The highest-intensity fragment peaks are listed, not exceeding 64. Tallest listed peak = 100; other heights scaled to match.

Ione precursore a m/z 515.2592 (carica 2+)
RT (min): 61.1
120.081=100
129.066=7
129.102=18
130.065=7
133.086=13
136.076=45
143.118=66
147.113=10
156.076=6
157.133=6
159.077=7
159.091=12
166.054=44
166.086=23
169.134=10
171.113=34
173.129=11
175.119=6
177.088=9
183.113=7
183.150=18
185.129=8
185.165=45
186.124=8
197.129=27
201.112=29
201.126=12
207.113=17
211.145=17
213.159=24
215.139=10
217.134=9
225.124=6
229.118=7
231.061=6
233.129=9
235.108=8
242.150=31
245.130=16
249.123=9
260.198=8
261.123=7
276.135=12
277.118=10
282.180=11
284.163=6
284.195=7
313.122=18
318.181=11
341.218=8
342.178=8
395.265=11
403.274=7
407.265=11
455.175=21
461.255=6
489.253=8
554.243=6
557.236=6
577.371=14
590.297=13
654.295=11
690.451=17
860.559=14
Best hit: LVYPPFFM[Oxidation] (confidence 75%); none of these (confidence 25%)
Identified fragments: 120.081 (F immonium), 136.076 (Y immonium), 166.054 (y1), 185.165 (a2), 213.159 (b2), 249.123 (y2-CH4SO), 313.122 (y2), 342.178 (internal PPF), 489.253 (internal PPFF), 557.236 (y4), 590.297 (y5-CH4SO), 654.295 (y5)

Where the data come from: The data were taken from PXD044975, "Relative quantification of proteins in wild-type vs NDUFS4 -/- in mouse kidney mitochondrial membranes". This one is from Mus musculus. Kidney mitochondrial membranes (20 µg) digested with trypsin in 0.5% deoxycholate for 48 h; deoxycholate removed by ethyl acetate extraction; nano C18 reverse-phase LC, 84 min gradient; Q Exactive Plus, HCD top-10 DDA, label-free. Recorded for this sample: material: kidney mitochondrial membranes; genotype: Ndufs4 knockout (-/-); health: Leigh syndrome model; time: age 4-5 weeks. Digestion of the proteins employed trypsin. Fragmented by HCD.